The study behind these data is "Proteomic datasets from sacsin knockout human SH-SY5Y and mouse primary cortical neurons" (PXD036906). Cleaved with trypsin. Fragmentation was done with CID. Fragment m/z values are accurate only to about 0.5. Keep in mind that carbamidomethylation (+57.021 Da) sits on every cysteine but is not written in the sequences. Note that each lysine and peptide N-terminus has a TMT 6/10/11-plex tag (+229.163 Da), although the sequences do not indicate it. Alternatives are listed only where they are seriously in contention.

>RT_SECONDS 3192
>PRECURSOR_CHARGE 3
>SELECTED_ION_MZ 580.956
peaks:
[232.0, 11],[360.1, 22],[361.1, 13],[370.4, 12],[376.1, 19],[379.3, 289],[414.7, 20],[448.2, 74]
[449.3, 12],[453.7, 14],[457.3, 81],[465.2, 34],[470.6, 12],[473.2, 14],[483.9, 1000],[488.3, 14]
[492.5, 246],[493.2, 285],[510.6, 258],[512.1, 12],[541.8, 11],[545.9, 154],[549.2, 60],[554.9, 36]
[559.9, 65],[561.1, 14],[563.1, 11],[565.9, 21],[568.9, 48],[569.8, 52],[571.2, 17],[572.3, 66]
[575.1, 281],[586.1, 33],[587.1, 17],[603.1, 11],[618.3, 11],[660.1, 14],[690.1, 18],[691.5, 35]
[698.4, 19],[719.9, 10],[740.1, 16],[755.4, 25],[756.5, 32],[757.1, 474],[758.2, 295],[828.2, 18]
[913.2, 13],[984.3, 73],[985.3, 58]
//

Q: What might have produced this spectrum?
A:
  MPGAPETAPGDGAGAGR | firm

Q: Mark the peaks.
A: y4 360.1 | y9++ 379.3 | b7++ 457.3 | y11++ 465.2 | b8-H2O++ 483.9 | b8++ 493.2 | parent-H2O+++ 575.1 | b4 586.1 | b15++ 755.4 | y9 757.1 | y9 iso1 758.2 | b8 984.3 | b8 iso1 985.3